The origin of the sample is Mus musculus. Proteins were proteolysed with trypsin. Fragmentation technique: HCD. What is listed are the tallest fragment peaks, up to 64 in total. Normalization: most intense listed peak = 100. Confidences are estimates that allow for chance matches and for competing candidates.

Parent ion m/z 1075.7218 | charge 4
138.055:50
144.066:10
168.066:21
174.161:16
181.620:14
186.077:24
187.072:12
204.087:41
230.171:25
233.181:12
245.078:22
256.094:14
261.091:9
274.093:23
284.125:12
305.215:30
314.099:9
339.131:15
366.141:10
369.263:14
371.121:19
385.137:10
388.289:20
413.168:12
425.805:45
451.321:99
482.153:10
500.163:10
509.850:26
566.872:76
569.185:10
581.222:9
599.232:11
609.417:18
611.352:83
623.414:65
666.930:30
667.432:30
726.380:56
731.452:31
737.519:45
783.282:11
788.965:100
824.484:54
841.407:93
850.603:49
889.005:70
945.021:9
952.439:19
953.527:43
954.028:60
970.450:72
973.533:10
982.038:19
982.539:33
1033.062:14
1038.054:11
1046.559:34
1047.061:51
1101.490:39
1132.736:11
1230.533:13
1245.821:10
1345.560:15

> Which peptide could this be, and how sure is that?
[TMTpro]-K[TMTpro]LPANISEDAEEGEVS[Phospho]DEDS[Phospho]ADEMEDDC[Carbamidomethyl]K[TMTpro]
Confidence: very high

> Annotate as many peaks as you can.
* 187.07 = int(DA)
* 245.08 = int(ED)
* 261.09 = int(EM)
* 305.22 = cleaved tag
* 369.26 = b1(2+)
* 425.81 = b2(2+)
* 451.32 = y1
* 509.85 = b4(2+)
* 566.87 = b5(2+)
* 611.35 = y2
* 623.41 = b6(2+)
* 666.93 = b7(2+)
* 667.43 = b7(2+) M+1
* 726.38 = y3
* 731.45 = b8(2+)
* 737.52 = b1
* 788.97 = b9(2+)
* 824.48 = b10(2+)
* 841.41 = y4
* 850.60 = b2
* 889.01 = b11(2+)
* 945.02 = b12-NH3(2+)
* 952.44 = y5-H2O
* 953.53 = b12(2+)
* 954.03 = b12(2+) M+1
* 970.45 = y5
* 973.53 = b13-NH3(2+)
* 982.04 = b13(2+)
* 982.54 = b13(2+) M+1
* 1038.05 = b14-NH3(2+)
* 1046.56 = b14(2+)
* 1047.06 = b14(2+) M+1
* 1101.49 = y6
* 1132.74 = b5
* 1230.53 = y7
* 1245.82 = b6
* 1345.56 = y8

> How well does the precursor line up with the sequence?
Compared with the calculated m/z (1075.7189), the error amounts to +2.7 ppm.

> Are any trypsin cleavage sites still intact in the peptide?
Yes, 1: after K1.

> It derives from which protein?
1-phosphatidylinositol 4,5-bisphosphate phosphodiesterase eta-2 (Plch2, A2AP18), residues 546 to 574.